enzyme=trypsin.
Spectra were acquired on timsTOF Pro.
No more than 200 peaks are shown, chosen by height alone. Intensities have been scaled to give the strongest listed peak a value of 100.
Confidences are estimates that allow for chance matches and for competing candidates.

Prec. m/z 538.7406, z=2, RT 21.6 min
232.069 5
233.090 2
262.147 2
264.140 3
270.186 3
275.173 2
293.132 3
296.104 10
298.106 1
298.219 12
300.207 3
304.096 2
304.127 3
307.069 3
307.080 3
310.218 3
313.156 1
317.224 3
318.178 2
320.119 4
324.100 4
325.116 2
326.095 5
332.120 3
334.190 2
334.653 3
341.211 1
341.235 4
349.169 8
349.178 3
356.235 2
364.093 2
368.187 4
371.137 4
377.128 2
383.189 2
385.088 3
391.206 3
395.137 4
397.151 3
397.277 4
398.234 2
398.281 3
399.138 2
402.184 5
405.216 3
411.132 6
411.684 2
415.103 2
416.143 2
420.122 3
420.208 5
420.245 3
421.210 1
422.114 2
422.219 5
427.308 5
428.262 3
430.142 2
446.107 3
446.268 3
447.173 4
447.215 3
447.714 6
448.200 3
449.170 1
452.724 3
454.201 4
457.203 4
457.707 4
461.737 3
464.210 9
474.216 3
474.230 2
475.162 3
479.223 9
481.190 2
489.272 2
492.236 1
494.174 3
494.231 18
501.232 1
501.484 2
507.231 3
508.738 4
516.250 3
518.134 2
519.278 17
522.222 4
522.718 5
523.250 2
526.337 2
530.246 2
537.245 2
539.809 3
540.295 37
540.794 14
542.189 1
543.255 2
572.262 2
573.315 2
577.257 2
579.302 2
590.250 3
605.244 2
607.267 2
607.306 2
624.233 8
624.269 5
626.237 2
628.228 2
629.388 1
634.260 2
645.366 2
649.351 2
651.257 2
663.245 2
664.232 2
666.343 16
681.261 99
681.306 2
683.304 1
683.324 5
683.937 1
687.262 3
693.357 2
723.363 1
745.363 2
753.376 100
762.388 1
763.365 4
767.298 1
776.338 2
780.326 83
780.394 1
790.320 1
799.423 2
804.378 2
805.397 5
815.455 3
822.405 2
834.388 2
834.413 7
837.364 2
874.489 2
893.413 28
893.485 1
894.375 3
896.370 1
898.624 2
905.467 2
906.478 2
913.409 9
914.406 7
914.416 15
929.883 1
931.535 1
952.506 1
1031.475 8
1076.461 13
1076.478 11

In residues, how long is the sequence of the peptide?
It has 9 residues.

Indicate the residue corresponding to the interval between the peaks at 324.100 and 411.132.
Observed 87.032, residue mass 87.032, matched to serine (S).

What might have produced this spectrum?
YC[Carbamidomethyl]SFVASDK
How sure: 99%

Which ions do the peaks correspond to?
a2 (296.104), FVA internal (318.178), b2 (324.100), y3 (349.169), y7-18(2+) (368.187), C[Carbamidomethyl]SF-18 internal (377.128), C[Carbamidomethyl]SF internal (395.137), b3 (411.132), y4 (420.208), y4 13C (421.210), y8-18(2+) (448.200), y8(2+) (457.203), y8(2+) 13C (457.707), y5 (519.278), y6 (666.343), y7 (753.376), y8-17 (896.370), y8 (913.409), y8 13C (914.406)

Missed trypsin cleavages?
No site was missed.

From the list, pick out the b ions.
b2 and b3.

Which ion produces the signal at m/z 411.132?
What appears at m/z 411.132 is b3, namely the first 3 residues (YCS), charge 1+.

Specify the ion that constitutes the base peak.
Peak m/z 753.376 -> y7: the last 7 residues (SFVASDK), charge 1+.